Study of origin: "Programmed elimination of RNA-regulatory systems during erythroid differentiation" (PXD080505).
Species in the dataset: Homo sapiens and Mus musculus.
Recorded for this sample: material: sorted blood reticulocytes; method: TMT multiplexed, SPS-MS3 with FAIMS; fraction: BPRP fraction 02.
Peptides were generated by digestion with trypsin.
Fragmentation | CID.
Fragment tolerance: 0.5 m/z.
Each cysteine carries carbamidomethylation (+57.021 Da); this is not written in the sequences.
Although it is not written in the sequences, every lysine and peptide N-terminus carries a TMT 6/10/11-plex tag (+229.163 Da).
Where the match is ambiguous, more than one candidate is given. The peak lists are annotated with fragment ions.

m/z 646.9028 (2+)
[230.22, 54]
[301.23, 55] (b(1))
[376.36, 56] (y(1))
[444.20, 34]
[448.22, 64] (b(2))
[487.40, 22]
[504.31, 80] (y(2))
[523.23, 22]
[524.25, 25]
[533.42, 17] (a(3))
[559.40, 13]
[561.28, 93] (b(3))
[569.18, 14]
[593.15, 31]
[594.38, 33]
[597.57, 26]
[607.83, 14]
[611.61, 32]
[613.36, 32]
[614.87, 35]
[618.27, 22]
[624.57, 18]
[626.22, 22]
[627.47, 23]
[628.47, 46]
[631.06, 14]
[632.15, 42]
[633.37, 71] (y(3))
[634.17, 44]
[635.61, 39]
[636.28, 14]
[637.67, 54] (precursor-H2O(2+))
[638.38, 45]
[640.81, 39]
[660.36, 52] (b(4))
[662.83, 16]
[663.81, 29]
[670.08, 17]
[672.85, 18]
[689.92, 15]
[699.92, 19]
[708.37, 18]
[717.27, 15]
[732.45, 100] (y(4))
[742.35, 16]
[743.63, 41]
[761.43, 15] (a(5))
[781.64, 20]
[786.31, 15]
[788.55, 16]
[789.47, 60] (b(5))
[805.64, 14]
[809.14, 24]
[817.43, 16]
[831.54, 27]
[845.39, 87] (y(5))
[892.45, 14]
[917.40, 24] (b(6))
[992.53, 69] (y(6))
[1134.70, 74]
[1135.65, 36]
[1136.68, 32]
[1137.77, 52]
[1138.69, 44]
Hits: {"AFLVEQK": "99%"}
Modified residues: only the fixed ones | Monoisotopic mass: 1291.7906 Da | Intensity explained: 40% | Precursor neutral mass: 1291.791 Da | Order taken from the database: none